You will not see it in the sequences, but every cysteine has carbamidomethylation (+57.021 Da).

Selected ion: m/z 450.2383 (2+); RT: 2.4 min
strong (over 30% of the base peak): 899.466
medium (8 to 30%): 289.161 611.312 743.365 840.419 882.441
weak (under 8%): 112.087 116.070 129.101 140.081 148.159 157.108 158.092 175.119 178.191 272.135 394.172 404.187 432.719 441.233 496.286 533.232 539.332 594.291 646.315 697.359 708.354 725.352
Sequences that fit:
* RPLEDGGR [99%]
Modified residues: none | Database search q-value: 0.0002 | Order not shown by the fragments: none
Fragment matches: 175.119 -> y1 | 289.161 -> y3 | 404.187 -> y4 | 533.232 -> y5 | 646.315 -> y6 | 743.365 -> y7 | 496.286 -> b4 | 611.312 -> b5 | 725.352 -> b7 | 157.108 -> y1-H2O | 158.092 -> y1-NH3 | 272.135 -> y3-NH3 | 594.291 -> b5-NH3 | 697.359 -> a7 | 441.233 -> precursor-H2O^2+ | 899.466 -> precursor | 112.087 -> imm R-NH3

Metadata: Proteins were digested with trypsin. Note that the instrument was Orbitrap Fusion Lumos.